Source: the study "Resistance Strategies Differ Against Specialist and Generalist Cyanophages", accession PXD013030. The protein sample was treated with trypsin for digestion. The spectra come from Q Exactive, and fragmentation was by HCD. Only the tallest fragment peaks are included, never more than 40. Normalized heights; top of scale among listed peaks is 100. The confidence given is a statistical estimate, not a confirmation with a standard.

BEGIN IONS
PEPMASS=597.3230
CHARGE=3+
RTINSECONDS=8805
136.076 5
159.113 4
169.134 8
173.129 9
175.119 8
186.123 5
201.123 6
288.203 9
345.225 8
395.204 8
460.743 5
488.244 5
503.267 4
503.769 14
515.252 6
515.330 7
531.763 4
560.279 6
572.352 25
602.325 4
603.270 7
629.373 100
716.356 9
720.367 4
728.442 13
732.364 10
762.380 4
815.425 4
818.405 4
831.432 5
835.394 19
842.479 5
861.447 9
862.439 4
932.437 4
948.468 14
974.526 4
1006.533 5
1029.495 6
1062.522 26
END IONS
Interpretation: SLGHPVEDLNVGGGLGIR
Certainty: 0.99
Chemical formula: C77H128N24O25; Calculated mass: 1788.9482 Da; Intensity explained: 62%; Bond coverage: 12 of 17; Observed mass: 1788.947 Da
Fragment matches: a2+ = 173.129, y1+ = 175.119, b2+ = 201.123, y2+ = 288.203, y3+ = 345.225, b4+ = 395.204, y5+ = 515.330, b10++ = 531.763, y6+ = 572.352, y7+ = 629.373, b7+ = 720.367, y8+ = 728.442, b8+ = 835.394, y9+ = 842.479, b10+ = 1062.522
Looks chimeric with: EGYFPVAPNDTAQDIR [z=3] - y5+ = 602.325, y7+ = 818.405, y8+ = 932.437, y9+ = 1029.495